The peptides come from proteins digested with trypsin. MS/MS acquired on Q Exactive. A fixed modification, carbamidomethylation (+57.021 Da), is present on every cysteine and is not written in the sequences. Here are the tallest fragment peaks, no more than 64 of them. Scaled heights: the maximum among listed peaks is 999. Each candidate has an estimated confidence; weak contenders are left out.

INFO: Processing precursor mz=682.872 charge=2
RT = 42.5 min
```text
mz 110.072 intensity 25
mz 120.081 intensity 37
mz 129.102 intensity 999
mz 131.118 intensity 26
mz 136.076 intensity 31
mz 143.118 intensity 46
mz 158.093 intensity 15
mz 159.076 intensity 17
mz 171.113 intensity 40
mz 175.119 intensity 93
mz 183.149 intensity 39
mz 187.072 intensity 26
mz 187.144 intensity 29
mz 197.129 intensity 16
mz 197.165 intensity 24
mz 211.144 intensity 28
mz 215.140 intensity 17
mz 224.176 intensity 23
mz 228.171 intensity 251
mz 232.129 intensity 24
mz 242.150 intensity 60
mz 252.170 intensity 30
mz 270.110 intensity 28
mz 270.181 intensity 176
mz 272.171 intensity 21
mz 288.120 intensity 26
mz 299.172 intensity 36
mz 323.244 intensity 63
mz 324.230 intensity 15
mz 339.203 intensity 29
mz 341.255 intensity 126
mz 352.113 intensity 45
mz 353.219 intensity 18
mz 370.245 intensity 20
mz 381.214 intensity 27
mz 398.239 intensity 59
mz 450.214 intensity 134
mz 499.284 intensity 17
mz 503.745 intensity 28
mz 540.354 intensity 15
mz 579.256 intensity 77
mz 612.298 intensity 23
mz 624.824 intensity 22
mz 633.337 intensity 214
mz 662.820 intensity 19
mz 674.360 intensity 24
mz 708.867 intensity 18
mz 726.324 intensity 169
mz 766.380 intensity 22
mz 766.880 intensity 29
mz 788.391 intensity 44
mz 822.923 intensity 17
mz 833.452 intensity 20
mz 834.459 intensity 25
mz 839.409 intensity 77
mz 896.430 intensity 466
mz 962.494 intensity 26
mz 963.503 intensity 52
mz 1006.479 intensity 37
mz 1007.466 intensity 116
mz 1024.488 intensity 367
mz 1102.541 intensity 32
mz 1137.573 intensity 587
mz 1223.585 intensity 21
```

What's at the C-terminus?
It is arginine (R).

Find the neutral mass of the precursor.
1363.729 Da, calculated as (m/z − 1.00728) × 2.

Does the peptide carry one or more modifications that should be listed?
The answer is no.

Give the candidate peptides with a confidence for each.
VKLQGLFEGSMR (very strong)

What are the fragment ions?
immonium F 120.081, internal GL-CO 143.118, y1-NH3 158.093, internal EG-CO 159.076, internal GL 171.113, y1 175.119, internal EG 187.072, b2-NH3 211.144, b2 228.171, internal LQ 242.150, internal LQG 299.172, b3-H2O 323.244, b3-NH3 324.230, b3 341.255, internal KLQ 370.245, y4 450.214, y9-H2O^2 503.745, y5 579.256, y11-NH3^2 624.824, y11^2 633.337, parent-NH3^2 674.360, y6 726.324, y7 839.409, y8 896.430, y9-H2O 1006.479, y9-NH3 1007.466, y9 1024.488, y10 1137.573

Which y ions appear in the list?
y1, y4, y5, y6, y7, y8, y9, y10 and y11.